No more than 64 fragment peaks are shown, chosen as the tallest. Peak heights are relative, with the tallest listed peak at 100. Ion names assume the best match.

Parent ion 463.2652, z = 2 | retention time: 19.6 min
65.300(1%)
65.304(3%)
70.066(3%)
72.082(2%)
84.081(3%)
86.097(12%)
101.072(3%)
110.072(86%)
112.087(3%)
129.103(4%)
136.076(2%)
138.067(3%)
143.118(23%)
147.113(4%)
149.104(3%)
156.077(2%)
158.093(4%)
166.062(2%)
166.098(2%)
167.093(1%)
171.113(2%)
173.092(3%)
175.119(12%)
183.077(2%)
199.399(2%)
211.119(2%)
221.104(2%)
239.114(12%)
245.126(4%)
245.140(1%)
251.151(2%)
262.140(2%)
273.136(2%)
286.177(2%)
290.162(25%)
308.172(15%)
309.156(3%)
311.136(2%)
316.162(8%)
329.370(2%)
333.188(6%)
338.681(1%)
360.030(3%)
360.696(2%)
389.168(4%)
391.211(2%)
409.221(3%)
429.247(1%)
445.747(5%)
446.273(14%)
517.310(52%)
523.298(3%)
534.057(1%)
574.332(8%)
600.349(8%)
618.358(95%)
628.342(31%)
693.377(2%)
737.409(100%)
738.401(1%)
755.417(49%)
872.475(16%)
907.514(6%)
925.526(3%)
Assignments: 86.097: imm L/I; 110.072: imm H; 112.087: imm R-NH3; 143.118: a2; 158.093: y1-NH3; 171.113: b2; 173.092: internal TA; 175.119: y1; 211.119: internal HT-CO; 221.104: internal HT-H2O; 239.114: internal HT; 245.126: y2-NH3; 251.151: internal IH; 286.177: internal TAI; 290.162: b3-H2O; 308.172: b3; 316.162: y3-NH3; 333.188: y3; 391.211: b4-H2O; 409.221: b4; 429.247: y4-NH3; 446.273: y4; 517.310: y5; 600.349: y6-H2O; 618.358: y6; 737.409: y7-H2O; 755.417: y7; 925.526: precursor
Call: GIHTAIASR, probability 99%
PTMs: none
Calculated monoisotopic mass: 924.5141 Da
Mass error: +1.9 ppm
Backbone bonds with an ion: 6 of 8
Order taken from the database: G1-I2, A7-S8

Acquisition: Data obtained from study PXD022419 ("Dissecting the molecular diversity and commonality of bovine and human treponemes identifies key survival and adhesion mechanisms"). Conditions of this sample: organism: Treponema phagedenis; material: cell pellet. The proteins were cleaved with trypsin. Instrument = Q Exactive.